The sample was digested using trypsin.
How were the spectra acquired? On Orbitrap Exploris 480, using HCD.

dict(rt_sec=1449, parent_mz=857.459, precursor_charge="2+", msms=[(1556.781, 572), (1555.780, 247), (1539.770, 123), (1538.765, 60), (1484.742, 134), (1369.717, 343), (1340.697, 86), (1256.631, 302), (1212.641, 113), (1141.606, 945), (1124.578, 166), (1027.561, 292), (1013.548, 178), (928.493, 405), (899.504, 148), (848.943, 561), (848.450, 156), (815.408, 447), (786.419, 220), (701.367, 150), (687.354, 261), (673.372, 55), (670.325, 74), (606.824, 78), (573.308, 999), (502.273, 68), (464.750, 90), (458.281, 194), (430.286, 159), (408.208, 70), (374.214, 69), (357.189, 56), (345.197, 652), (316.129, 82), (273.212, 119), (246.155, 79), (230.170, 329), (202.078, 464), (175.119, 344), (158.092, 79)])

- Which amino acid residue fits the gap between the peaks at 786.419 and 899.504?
  Peak-to-peak difference 113.085; matches leucine or isoleucine (L/I), residue mass 113.084.

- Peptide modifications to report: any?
  Yes, this peptide has a TMT 6/10/11-plex tag on the N-terminus.

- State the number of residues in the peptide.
  Residue count: 13.

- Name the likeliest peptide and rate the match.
  [TMT6plex]-DIDQNLVNAQQAR 0.99

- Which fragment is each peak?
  {"175.119": "y1", "246.155": "y2", "374.214": "y3", "502.273": "y4", "687.354": "y6", "786.419": "y7", "899.504": "y8", "1013.548": "y9", "1256.631": "y11", "1369.717": "y12", "345.197": "b1", "458.281": "b2", "573.308": "b3", "701.367": "b4", "815.408": "b5", "928.493": "b6", "1027.561": "b7", "1141.606": "b8", "1212.641": "b9", "1340.697": "b10", "158.092": "y1-NH3", "357.189": "y3-NH3", "670.325": "y6-NH3", "1124.578": "b8-NH3", "430.286": "a2", "673.372": "a4", "848.450": "parent-H2O^2+", "848.943": "parent-NH3^2+", "230.170": "tag ion"}

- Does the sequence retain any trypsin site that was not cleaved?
  No missed sites.